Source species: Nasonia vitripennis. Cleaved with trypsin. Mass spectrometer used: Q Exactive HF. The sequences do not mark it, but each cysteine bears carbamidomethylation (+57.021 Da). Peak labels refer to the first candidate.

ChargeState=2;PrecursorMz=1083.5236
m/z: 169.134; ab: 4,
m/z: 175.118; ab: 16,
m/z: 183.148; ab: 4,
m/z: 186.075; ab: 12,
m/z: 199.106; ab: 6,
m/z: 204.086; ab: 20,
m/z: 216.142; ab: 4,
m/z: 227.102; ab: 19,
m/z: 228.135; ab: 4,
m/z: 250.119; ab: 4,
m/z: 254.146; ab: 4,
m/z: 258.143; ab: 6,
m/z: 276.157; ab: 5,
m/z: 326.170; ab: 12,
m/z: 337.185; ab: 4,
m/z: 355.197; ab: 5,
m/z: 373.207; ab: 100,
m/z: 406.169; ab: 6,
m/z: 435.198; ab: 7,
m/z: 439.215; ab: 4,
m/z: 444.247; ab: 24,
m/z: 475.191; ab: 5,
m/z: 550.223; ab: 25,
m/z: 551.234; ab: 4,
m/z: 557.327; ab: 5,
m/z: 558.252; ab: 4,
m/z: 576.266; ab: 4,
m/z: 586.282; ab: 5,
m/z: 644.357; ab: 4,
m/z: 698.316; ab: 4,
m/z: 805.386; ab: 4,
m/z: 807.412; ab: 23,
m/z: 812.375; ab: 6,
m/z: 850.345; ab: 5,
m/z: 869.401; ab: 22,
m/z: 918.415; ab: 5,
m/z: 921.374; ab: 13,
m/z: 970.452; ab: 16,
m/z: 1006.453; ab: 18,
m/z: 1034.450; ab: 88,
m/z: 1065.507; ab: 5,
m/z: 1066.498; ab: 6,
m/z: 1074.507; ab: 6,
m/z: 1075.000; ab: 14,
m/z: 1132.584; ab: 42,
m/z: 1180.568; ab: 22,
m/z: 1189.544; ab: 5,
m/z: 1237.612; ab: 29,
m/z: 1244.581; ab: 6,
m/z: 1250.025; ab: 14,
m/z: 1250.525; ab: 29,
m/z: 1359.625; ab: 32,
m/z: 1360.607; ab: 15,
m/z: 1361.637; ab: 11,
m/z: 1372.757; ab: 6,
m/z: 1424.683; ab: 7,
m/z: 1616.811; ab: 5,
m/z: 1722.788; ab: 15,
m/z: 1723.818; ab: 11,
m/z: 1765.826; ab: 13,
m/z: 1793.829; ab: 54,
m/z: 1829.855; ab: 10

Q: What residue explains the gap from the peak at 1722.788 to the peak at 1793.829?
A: It works out to 71.041, which fits alanine (A) (residue mass 71.037).

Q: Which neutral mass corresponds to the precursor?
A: Applying (m/z − 1.00728) × 2 yields 2165.033 Da.

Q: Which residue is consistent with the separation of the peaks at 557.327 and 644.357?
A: The observed gap, 87.030, agrees with the residue mass of serine (S), 87.032.

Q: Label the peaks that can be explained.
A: y2+ (276.157); y3+ (373.207); y4+ (444.247); y5+ (557.327); y6+ (644.357); y7+ (807.412); y10+ (1132.584); y15+ (1616.811); b3+ (435.198); b4+ (550.223); b8+ (921.374); b9+ (1034.450); b11+ (1244.581); b12+ (1359.625); b15+ (1722.788); b16+ (1793.829); y2-H2O+ (258.143); y3-H2O+ (355.197); y17-NH3+ (1829.855); a9+ (1006.453); a16+ (1765.826); precursor-H2O++ (1074.507); precursor-NH3++ (1075.000); int(PE-CO) (199.106); int(PE) (227.102); int(PLD) (326.170); int(PLDYS) (576.266)

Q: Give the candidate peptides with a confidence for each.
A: RYDDNGEAIPLDYSLAPEK
Match probability: 99%

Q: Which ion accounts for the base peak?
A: Peak at m/z 373.207, assigned y3+: the last 3 residues (PEK), charge 1+.